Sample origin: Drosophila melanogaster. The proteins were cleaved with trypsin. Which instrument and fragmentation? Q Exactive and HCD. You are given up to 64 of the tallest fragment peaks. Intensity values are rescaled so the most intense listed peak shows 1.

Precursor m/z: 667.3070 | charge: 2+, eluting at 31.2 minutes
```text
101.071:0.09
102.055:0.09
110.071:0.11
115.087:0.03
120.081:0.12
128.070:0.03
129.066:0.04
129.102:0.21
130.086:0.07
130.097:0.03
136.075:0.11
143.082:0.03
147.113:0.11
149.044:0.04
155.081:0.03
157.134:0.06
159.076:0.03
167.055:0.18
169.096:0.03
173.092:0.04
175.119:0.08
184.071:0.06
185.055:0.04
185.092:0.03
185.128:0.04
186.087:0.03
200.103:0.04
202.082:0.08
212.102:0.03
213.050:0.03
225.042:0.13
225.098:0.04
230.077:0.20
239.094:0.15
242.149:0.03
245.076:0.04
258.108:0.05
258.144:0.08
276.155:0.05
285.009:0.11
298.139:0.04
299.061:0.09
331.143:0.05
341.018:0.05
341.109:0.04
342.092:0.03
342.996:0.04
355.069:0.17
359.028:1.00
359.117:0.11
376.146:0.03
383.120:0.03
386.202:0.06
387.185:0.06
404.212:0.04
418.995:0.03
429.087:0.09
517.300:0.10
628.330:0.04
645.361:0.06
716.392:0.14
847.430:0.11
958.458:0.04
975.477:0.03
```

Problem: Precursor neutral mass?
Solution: 1332.599 Da; that is (m/z − 1.00728) times 2.

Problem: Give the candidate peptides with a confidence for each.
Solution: NDEQMAQLQEK (prob. 0.99)

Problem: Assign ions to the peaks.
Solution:
imm. Q: 101.071
imm. E: 102.055
y1-H2O: 129.102
y1-NH3: 130.086
y1: 147.113
a2: 202.082
b2-NH3: 213.050
b2: 230.077
y2-H2O: 258.144
y2: 276.155
internal-QMA: 331.143
b3-H2O: 341.109
b3-NH3: 342.092
b3: 359.117
y3-H2O: 386.202
y3-NH3: 387.185
y3: 404.212
y4: 517.300
y5-NH3: 628.330
y5: 645.361
y6: 716.392
y7: 847.430
y8-NH3: 958.458
y8: 975.477

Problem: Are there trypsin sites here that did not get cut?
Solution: None.

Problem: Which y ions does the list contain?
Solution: y1, y2, y3, y4, y5, y6, y7 and y8.

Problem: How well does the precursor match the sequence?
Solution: Since the calculated m/z is 667.3063, the error works out to +1.1 ppm.